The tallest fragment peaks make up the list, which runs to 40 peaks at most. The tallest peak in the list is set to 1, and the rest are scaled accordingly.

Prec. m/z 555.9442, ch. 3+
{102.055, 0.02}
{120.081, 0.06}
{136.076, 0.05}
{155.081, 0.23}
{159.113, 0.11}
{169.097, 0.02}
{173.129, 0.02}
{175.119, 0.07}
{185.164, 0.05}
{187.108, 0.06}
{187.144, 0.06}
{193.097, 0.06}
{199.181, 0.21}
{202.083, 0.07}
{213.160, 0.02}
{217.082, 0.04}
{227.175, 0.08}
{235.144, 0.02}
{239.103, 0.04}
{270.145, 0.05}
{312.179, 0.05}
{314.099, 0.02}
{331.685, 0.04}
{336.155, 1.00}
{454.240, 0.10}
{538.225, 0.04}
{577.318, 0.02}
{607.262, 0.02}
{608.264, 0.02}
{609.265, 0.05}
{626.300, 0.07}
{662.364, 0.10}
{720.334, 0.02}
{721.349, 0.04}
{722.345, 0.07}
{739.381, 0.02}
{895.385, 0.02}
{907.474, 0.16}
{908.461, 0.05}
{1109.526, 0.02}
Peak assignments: 175.12 [y1]; 312.18 [y2]; 626.30 [y5]; 739.38 [y6]; 907.47 [y8]; 454.24 [y8++]; 1109.53 [y10]; 720.33 [y13++]; 227.18 [b2]; 609.27 [y5-NH3]; 722.35 [y6-NH3]; 199.18 [a2]; 102.06 [imm(E)]
Peptide: IINSESDPALNAEHR (confident, 99%)
Elemental formula: C69H112N22O26
Precursor mass error: -0.6 ppm
Matched intensity: 28%
Bond coverage: 7 of 14
Neutral mass: 1664.811 Da
Order taken from the database: N3-E5, S6-D7, P8-A9, N11-E13

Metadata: Organism(s): Oryza sativa. Protein cleavage by trypsin. The data come from Q Exactive.